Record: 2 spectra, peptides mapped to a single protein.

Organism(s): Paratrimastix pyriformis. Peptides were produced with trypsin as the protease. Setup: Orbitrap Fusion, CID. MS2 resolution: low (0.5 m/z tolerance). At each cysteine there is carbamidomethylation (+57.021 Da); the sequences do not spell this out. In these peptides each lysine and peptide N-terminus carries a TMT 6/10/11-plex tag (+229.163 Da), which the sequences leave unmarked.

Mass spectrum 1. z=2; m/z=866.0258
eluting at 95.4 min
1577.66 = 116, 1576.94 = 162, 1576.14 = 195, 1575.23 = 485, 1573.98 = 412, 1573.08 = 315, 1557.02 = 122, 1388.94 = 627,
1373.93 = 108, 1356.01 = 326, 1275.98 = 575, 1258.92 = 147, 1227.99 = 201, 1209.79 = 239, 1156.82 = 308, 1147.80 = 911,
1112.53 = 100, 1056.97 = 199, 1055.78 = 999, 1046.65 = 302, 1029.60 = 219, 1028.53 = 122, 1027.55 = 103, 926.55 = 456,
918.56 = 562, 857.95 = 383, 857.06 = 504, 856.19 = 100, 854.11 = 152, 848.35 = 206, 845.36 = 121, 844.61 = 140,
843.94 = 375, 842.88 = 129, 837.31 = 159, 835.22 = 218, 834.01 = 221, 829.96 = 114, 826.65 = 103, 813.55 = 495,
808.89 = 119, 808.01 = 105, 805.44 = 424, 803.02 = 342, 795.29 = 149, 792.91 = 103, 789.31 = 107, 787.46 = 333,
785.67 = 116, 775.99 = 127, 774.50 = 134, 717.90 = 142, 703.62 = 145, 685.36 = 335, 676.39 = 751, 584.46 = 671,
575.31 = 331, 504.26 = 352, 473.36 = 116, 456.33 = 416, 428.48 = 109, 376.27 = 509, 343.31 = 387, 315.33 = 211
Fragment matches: 376.27 y1 +K, 504.26 y2 +Q, 575.31 y3 +A, 676.39 y4 +T, 805.44 y5 +E, 918.56 y6 +L, 1046.65 y7 +Q, 1147.80 y8 +T, 1388.94 y10 +LQ, 343.31 b1 +L, 456.33 b2 +L, 584.46 b3 +Q, 685.36 b4 +T, 813.55 b5 +Q, 926.55 b6 +L, 1055.78 b7 +E, 1156.82 b8 +T, 1028.53 y7-H2O, 1029.60 y7-NH3, 1209.79 b9-H2O, 315.33 a1, 428.48 a2, 857.06 prec-H2O++, 1056.97 b7 isotope
Best candidate: LLQTQLETAQK, probability 99%

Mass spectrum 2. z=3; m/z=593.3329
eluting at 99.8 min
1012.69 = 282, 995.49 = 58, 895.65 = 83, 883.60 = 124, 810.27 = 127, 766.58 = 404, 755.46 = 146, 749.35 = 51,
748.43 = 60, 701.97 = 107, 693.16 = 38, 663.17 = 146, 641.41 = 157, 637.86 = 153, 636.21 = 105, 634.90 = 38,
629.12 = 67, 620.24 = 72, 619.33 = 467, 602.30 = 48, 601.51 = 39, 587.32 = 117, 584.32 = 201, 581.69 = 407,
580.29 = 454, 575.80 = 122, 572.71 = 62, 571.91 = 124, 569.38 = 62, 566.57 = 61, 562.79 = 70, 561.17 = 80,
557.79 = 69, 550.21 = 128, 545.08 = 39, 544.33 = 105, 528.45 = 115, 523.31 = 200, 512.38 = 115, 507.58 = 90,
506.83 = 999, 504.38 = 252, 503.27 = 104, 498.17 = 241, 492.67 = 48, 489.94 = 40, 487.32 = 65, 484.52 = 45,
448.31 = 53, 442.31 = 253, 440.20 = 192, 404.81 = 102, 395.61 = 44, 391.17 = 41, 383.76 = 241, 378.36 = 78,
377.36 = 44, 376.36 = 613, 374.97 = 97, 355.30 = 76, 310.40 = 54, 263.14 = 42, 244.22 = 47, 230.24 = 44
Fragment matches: 376.36 y1 +K, 504.38 y2 +Q, 619.33 y3 +D, 310.40 y3++, 766.58 y4 +F, 383.76 y4++, 895.65 y5 +E, 448.31 y5++, 512.38 y6++ +Q, 569.38 y7++ +N, 528.45 b3 +LGQ, 641.41 b4 +L, 755.46 b5 +N, 378.36 b5++, 883.60 b6 +Q, 442.31 b6++, 1012.69 b7 +E, 506.83 b7++, 580.29 b8++ +F, 637.86 b9++ +D, 701.97 b10++ +Q, 601.51 y3-H2O, 748.43 y4-H2O, 377.36 y1 isotope, 620.24 y3 isotope
Best candidate: LGQLNQEFDQK, probability 99%

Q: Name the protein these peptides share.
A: Uncharacterized protein (PAPYR_5296, A0ABQ8UHS0).